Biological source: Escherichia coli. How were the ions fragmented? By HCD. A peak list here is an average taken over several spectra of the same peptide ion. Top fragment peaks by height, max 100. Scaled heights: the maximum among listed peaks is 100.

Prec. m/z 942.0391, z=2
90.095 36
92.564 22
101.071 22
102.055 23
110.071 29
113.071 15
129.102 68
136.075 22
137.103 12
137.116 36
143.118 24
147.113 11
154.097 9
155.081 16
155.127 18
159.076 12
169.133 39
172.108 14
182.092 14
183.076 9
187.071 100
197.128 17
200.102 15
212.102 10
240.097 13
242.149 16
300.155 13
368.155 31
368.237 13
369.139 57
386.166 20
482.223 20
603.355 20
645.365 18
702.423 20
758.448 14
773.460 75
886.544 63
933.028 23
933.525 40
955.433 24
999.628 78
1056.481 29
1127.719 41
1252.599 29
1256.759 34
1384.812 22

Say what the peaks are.
187.07 → internal GE
999.63 → y9+
773.46 → y7+
129.10 → y1-H2O+
886.54 → y8+
369.14 → b4-NH3+
1127.72 → y10+
933.53 → precursor-NH3++
1256.76 → y11+
368.16 → b4-H2O+
933.03 → precursor-H2O++
102.06 → E immonium
1384.81 → y12+
101.07 → a1+
603.36 → y5+
386.17 → b4+
702.42 → y6+
482.22 → b5-NH3+
242.15 → internal LQ
200.10 → b2+
182.09 → b2-H2O+
172.11 → a2+
300.16 → internal GEL
240.10 → b3-NH3+
159.08 → internal GE-CO
147.11 → y1+
183.08 → b2-NH3+

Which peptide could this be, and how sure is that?
1. QAGELQEKLIAVNRVSK, probability 0.99

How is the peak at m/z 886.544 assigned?
The annotation at m/z 886.544 is y8+, which stands for the last 8 residues (IAVNRVSK), charge 1+.

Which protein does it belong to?
Small ribosomal subunit protein uS5 (rpsE, P0A7W1), residues 7 to 23.

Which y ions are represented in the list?
y1, y5, y6, y7, y8, y9, y10, y11 and y12.